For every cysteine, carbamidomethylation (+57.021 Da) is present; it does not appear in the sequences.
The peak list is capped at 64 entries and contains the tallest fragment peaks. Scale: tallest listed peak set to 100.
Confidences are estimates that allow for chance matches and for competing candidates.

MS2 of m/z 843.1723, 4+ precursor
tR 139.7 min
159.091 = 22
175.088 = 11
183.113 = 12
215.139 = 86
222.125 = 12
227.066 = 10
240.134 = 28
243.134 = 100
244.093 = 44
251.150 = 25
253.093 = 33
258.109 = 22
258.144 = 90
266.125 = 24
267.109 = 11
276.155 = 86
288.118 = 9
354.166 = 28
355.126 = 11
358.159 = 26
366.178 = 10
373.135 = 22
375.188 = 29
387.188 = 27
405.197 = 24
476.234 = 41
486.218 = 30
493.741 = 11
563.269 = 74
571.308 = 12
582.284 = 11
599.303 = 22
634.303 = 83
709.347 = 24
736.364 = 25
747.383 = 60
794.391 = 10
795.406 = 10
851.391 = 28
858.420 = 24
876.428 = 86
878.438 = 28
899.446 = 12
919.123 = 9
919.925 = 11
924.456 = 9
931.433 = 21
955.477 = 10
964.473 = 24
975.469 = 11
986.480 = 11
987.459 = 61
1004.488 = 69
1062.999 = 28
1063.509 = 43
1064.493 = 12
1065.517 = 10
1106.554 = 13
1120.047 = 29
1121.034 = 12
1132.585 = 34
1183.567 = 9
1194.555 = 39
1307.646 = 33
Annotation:
m/z 276.155: y2 +EK
m/z 405.197: y3 +E
m/z 476.234: y4 +A
m/z 563.269: y5 +S
m/z 634.303: y6 +A
m/z 747.383: y7 +L
m/z 876.428: y8 +E
m/z 1004.488: y9 +Q
m/z 1132.585: y10 +K
m/z 899.446: y16++
m/z 924.456: y24+++
m/z 243.134: b2 +LE
m/z 358.159: b3 +D
m/z 486.218: b4 +Q
m/z 599.303: b5 +L
m/z 736.364: b6 +H
m/z 851.391: b7 +D
m/z 964.473: b8 +L
m/z 1065.517: b9 +T
m/z 1194.555: b10 +E
m/z 1307.646: b11 +L
m/z 919.925: b15++
m/z 1062.999: b18++ +TAN
m/z 258.144: y2-H2O
m/z 387.188: y3-H2O
m/z 858.420: y8-H2O
m/z 986.480: y9-H2O
m/z 987.459: y9-NH3
m/z 493.741: y9-H2O++
m/z 582.284: b5-NH3
m/z 215.139: a2
m/z 571.308: a5
m/z 244.093: int(DQ)
m/z 251.150: int(LH)
m/z 253.093: int(HD)
m/z 258.109: int(QE)
m/z 266.125: int(HQ)
m/z 267.109: int(HE)
m/z 288.118: int(SAE)
m/z 355.126: int(EDQ-H2O)
m/z 366.178: int(LHD)
m/z 373.135: int(EDQ)
m/z 1063.509: b18++ 13C
Sequence: LEDQLHDLTELHQHETANLKQELASAEEK, 99%
PTMs: none
Elemental formula: C143H229N41O53
Intensity explained: 81%
Bond coverage: 22 of 28
Organism: Mus musculus
Measured neutral mass: 3368.660 Da

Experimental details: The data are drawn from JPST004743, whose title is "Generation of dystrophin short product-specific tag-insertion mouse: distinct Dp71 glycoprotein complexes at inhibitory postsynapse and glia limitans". The sample originates from Mus musculus. Proteolysis was carried out with trypsin. Fragmentation by HCD; spectra measured on Q Exactive.